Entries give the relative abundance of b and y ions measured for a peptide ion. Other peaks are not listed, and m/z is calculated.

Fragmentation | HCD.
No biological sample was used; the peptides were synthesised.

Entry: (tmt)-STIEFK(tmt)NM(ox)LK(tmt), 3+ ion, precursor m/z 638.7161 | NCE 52
317.20;8101 <b1> | 376.28;6499 <y1> | 418.25;10000 <b2> | 489.36;2500 <y2> | 531.33;4199 <b3>
582.86;800 <b6++> | 639.88;500 <b7++> | 660.38;7002 <b4> | 807.45;1700 <b5> | 1164.70;100 <b6>

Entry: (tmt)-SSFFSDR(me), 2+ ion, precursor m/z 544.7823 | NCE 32
189.13;10000 <y1> | 304.16;200 <y2> | 317.20;1100 <b1> | 391.19;300 <y3> | 404.23;800 <b2>
538.26;400 <y4> | 551.30;2000 <b3> | 685.33;300 <y5> | 698.37;1400 <b4> | 772.36;1000 <y6>
785.40;1000 <b5> | 900.43;5298 <b6>

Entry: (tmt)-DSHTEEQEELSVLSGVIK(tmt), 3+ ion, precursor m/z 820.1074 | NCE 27
376.28;5332 <y1> | 489.36;7002 <y2> | 528.74;1166 <b7++> | 569.29;333 <b3> | 588.43;2333 <y3>
593.26;2333 <b8++> | 645.45;8335 <y4> | 657.79;10000 <b9++> | 714.33;9668 <b10++> | 732.48;9502 <y5>
757.84;6167 <b11++> | 799.38;5000 <b5> | 807.38;1666 <b12++> | 845.57;7334 <y6> | 863.92;3501 <b13++>
907.44;2167 <b14++> | 928.42;833 <b6> | 935.95;833 <b15++> | 944.63;1166 <y7> | 985.48;500 <b16++>
1031.67;2000 <y8> | 1042.02;500 <b17++> | 1057.56;500 <y17++>

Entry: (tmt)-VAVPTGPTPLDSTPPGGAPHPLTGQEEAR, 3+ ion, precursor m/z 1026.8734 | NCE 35
175.12;1200 <y1> | 246.16;1300 <y2> | 329.24;2000 <b1> | 375.20;400 <y3> | 400.28;5498 <b2>
499.34;10000 <b3> | 504.24;300 <y4> | 569.29;300 <y10++> | 596.40;200 <b4> | 617.81;300 <y11++>
632.30;200 <y5> | 689.32;800 <y6> | 697.44;1899 <b5> | 710.35;300 <y14++> | 754.47;2600 <b6>
758.88;1300 <y15++> | 790.37;1000 <y7> | 807.41;4399 <y16++> | 903.45;800 <y8> | 952.57;3201 <b8>
1000.51;7500 <y9> | 1137.56;800 <y10> | 1234.62;3501 <y11> | 1277.73;700 <b11> | 1305.65;500 <y12>
1362.68;400 <y13> | 1364.76;400 <b12> | 1419.70;1400 <y14> | 1465.81;600 <b13> | 1516.75;2900 <y15>
1613.80;3201 <y16> | 1801.88;300 <y18>

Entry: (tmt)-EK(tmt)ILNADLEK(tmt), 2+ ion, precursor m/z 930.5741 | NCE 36
359.21;1801 <b1> | 376.28;8398 <y1> | 505.32;2600 <y2> | 528.84;300 <b5++> | 564.36;300 <b6++>
618.40;10000 <y3> | 621.88;2300 <b7++> | 678.42;300 <b8++> | 716.47;6201 <b2> | 733.43;1899 <y4>
742.94;700 <b9++> | 751.47;2400 <y9++> | 804.47;3401 <y5> | 829.55;4700 <b3> | 918.51;2700 <y6>
942.64;3899 <b4> | 1031.59;3101 <y7> | 1056.68;3501 <b5> | 1127.72;2000 <b6> | 1144.68;2100 <y8>
1242.75;8799 <b7> | 1355.83;1100 <b8> | 1484.87;2300 <b9> | 1501.94;800 <y9>

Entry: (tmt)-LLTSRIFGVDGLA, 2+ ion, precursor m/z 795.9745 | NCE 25
203.14;200 <y2> | 343.25;900 <b1> | 375.19;200 <y4> | 456.34;400 <b2> | 530.84;400 <b7++>
557.39;200 <b3> | 559.35;200 <b8++> | 608.88;600 <b9++> | 666.40;10000 <b10++> | 694.91;900 <b11++>
751.45;3999 <b12++> | 800.52;200 <b5> | 1034.56;100 <y10> | 1060.67;200 <b7> | 1135.61;400 <y11>
1248.69;400 <y12>

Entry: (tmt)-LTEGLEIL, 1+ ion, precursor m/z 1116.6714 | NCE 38
132.10;100 <y1> | 245.19;200 <y2> | 343.25;8901 <b1> | 444.30;5200 <b2> | 573.34;6499 <b3>
630.37;10000 <b4> | 743.45;5498 <b5> | 872.49;7002 <b6> | 985.58;900 <b7>

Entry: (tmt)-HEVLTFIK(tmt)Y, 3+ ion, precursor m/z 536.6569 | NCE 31
182.08;300 <y1> | 248.64;900 <b2++> | 298.17;2600 <b3++> | 354.72;1600 <b4++> | 367.23;800 <b1>
405.24;1700 <b5++> | 478.77;400 <b6++> | 496.27;3799 <b2> | 539.34;10000 <y2> | 595.34;6802 <b3>
652.42;5298 <y3> | 708.42;3000 <b4> | 713.94;400 <b8++> | 799.49;3501 <y4> | 809.47;2200 <b5>
900.54;2300 <y5> | 956.54;900 <b6> | 1013.62;400 <y6>

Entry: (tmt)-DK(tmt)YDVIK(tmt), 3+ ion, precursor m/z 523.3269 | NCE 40
345.20;1899 <b1> | 351.73;700 <b2++> | 352.23;100 <y4++> | 376.28;4500 <y1> | 433.26;600 <b3++>
433.76;300 <y5++> | 489.36;2300 <y2> | 490.78;10000 <b4++> | 540.31;1899 <b5++> | 588.43;3501 <y3>
596.85;700 <b6++> | 612.39;1801 <y6++> | 703.46;1200 <y4> | 866.52;900 <y5> | 980.55;1700 <b4>
1079.61;500 <b5> | 1192.70;400 <b6>

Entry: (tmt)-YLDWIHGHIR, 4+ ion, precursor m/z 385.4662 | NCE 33
175.12;2800 <y1> | 213.13;400 <y3++> | 241.65;200 <y4++> | 288.20;1300 <y2> | 310.17;8101 <y5++>
366.72;1100 <y6++> | 393.23;10000 <b1> | 425.26;1300 <y3> | 459.76;100 <y7++> | 482.28;7998 <y4>
506.32;2800 <b2> | 517.27;100 <y8++> | 619.34;4199 <y5> | 621.34;4199 <b3> | 732.43;1000 <y6>

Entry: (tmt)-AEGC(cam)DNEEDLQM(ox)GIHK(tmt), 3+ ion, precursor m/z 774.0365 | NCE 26
257.17;4299 <y2++> | 301.21;800 <b1> | 313.71;700 <y3++> | 342.22;2100 <y4++> | 376.28;4700 <y1>
415.74;3000 <y5++> | 430.25;1100 <b2> | 479.77;1600 <y6++> | 487.27;300 <b3> | 513.33;10000 <y2>
536.31;4800 <y7++> | 593.83;1700 <y8++> | 626.42;900 <y3> | 647.30;800 <b4> | 658.35;900 <y9++>
683.44;4299 <y4> | 722.87;200 <y10++> | 762.33;2500 <b5> | 779.89;1500 <y11++> | 830.48;2100 <y5>
837.40;100 <y12++> | 876.37;900 <b6> | 945.93;600 <y14++> | 958.53;700 <y6> | 972.92;1700 <b15++>
1005.41;1100 <b7> | 1010.45;300 <y15++> | 1071.62;100 <y7> | 1134.46;1300 <b8> | 1186.65;100 <y8>
1249.48;3601 <b9> | 1362.57;1801 <b10> | 1490.63;1000 <b11> | 1637.66;200 <b12> | 1694.68;100 <b13>
1807.77;300 <b14>

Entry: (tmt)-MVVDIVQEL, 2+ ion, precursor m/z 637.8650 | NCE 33
132.10;1700 <y1> | 261.14;500 <y2> | 361.21;300 <b1> | 389.20;500 <y3> | 460.28;700 <b2>
559.35;700 <b3> | 674.37;8198 <b4> | 787.46;10000 <b5> | 886.53;6699 <b6> | 1014.59;1600 <b7>

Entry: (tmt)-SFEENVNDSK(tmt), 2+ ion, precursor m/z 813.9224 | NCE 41
317.20;5098 <b1> | 376.28;2600 <y1> | 463.31;10000 <y2> | 578.33;1700 <y3> | 593.31;4800 <b3>
692.38;2900 <y4> | 722.36;4399 <b4> | 791.45;1000 <y5> | 836.40;5698 <b5> | 905.49;1100 <y6>
935.47;1400 <b6> | 1034.53;700 <y7> | 1049.51;800 <b7> | 1163.57;500 <y8> | 1164.54;2100 <b8>
1251.57;200 <b9> | 1310.64;400 <y9>